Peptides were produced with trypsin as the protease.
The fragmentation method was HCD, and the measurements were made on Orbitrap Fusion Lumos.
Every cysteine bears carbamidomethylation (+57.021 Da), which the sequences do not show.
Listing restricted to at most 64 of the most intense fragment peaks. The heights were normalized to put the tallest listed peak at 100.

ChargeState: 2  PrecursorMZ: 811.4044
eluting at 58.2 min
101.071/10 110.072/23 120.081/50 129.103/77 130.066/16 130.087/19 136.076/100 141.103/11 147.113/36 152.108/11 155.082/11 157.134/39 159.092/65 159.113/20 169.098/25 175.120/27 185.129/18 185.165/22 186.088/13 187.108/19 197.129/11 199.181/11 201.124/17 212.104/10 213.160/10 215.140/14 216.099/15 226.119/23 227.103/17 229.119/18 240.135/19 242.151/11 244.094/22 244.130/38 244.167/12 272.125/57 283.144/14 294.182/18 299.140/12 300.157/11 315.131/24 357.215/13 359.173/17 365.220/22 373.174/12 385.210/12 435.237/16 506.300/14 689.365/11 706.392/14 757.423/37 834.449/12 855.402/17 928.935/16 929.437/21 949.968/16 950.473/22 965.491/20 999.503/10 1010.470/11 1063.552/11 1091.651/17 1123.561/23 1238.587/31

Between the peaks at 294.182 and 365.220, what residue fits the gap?
The spacing comes out at 71.038. That corresponds to alanine (A), residue mass 71.037.

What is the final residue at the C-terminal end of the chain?
K, lysine.

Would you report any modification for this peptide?
No modification to report.

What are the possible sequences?
NGVLDGTMQNNIAFK (very high, 99%)

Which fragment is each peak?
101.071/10[imm Q] 110.072/23[?] 120.081/50[imm F] 129.103/77[y1-H2O] 130.066/16[?] 130.087/19[y1-NH3] 136.076/100[?] 141.103/11[?] 147.113/36[y1] 152.108/11[?] 155.082/11[?] 157.134/39[?] 159.092/65[?] 159.113/20[?] 169.098/25[?] 175.120/27[?] 185.129/18[?] 185.165/22[?] 186.088/13[?] 187.108/19[?] 197.129/11[?] 199.181/11[?] 201.124/17[?] 212.104/10[?] 213.160/10[?] 215.140/14[?] 216.099/15[?] 226.119/23[?] 227.103/17[?] 229.119/18[?] 240.135/19[?] 242.151/11[?] 244.094/22[?] 244.130/38[?] 244.167/12[?] 272.125/57[?] 283.144/14[?] 294.182/18[y2] 299.140/12[?] 300.157/11[?] 315.131/24[?] 357.215/13[?] 359.173/17[?] 365.220/22[y3] 373.174/12[?] 385.210/12[?] 435.237/16[?] 506.300/14[?] 689.365/11[y6-NH3] 706.392/14[y6] 757.423/37[?] 834.449/12[y7] 855.402/17[?] 928.935/16[?] 929.437/21[?] 949.968/16[?] 950.473/22[?] 965.491/20[y8] 999.503/10[?] 1010.470/11[?] 1063.552/11[?] 1091.651/17[?] 1123.561/23[y10] 1238.587/31[y11]

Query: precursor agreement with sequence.
The calculated m/z is 811.4038, so the error is +0.8 ppm.

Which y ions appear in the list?
y1, y2, y3, y6, y7, y8, y10 and y11.

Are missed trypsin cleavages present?
None were missed.